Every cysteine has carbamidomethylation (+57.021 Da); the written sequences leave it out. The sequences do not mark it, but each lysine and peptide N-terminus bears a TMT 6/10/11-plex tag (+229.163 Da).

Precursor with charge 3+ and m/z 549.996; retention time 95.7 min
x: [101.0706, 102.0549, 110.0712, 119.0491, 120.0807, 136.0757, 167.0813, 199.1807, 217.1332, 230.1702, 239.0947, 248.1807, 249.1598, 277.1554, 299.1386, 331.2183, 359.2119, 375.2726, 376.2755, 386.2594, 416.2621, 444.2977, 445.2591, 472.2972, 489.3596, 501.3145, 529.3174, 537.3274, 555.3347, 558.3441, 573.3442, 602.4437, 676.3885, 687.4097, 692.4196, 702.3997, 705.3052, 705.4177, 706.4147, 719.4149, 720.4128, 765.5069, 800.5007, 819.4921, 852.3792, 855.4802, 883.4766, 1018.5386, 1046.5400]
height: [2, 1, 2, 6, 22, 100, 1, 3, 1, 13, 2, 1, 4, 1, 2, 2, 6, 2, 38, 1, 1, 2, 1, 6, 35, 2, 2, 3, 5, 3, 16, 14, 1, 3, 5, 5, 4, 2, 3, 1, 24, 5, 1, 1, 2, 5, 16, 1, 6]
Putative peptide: ELTFYYLIK
Match probability: 99%
Monoisotopic mass: 1646.9689 Da
Share of listed intensity explained: 86%
Bonds covered: 8 of 8
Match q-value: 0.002
Observed mass: 1646.966 Da
Ions assigned: 102.0549 (E immonium) | 120.0807 (F immonium) | 136.0757 (Y immonium) | 230.1702 (cleaved tag) | 249.1598 (internal-YL-CO) | 277.1554 (internal-YL) | 331.2183 (a1+) | 359.2119 (b1+) | 376.2755 (y1+) | 444.2977 (a2+) | 472.2972 (b2+) | 489.3596 (y2+) | 555.3347 (b3-H2O+) | 573.3442 (b3+) | 602.4437 (y3+) | 692.4196 (a4+) | 702.3997 (b4-H2O+) | 720.4128 (b4+) | 765.5069 (y4+) | 855.4802 (a5+) | 883.4766 (b5+) | 1018.5386 (a6+) | 1046.5400 (b6+)

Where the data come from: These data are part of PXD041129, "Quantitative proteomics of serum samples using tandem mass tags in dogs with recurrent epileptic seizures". The sample was sourced from Canis lupus. Conditions of this sample: material: serum. Digest: trypsin. Spectra from Q Exactive.